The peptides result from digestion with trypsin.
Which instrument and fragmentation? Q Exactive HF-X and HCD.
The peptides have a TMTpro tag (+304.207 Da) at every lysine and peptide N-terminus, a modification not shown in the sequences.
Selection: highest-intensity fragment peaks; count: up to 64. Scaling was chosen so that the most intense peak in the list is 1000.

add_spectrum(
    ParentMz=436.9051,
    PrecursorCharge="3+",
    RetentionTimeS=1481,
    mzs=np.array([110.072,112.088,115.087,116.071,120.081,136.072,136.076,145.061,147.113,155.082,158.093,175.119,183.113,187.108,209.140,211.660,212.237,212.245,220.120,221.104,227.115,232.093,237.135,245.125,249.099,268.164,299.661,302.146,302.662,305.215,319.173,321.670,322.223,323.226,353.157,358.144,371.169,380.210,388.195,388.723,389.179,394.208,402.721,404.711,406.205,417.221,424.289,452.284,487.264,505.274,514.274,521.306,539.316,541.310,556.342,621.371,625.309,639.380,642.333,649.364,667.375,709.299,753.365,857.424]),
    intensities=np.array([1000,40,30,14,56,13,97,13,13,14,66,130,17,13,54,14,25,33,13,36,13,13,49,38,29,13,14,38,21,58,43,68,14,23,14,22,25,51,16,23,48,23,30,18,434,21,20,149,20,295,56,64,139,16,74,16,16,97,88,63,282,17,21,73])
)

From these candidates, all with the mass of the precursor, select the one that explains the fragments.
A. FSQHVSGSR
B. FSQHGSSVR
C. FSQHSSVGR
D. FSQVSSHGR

Option A: FSQHVSGSR. b and y ions matched: 11 for A, 9 for B, 9 for C and 7 for D.

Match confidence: confident
Matched peaks: 110.072 immonium H; 112.088 immonium R-NH3; 120.081 immonium F; 145.061 internal-SG; 158.093 y1-NH3+; 175.119 y1+; 187.108 internal-VS; 209.140 internal-HV-CO; 232.093 internal-SGS; 237.135 internal-HV; 245.125 y2-NH3+; 302.146 y3-NH3+; 305.215 intact tag; 319.173 y3+; 321.670 y6++; 353.157 internal-SQH; 388.195 y4-H2O+; 389.179 y4-NH3+; 394.208 b4-NH3++; 402.721 b4++; 406.205 y4+; 424.289 a1+; 452.284 b1+; 487.264 y5-H2O+; 505.274 y5+; 521.306 b2-H2O+; 539.316 b2+; 625.309 y6-NH3+; 639.380 a3+; 642.333 y6+; 649.364 b3-H2O+; 667.375 b3+; 753.365 y7-NH3+; 857.424 y8+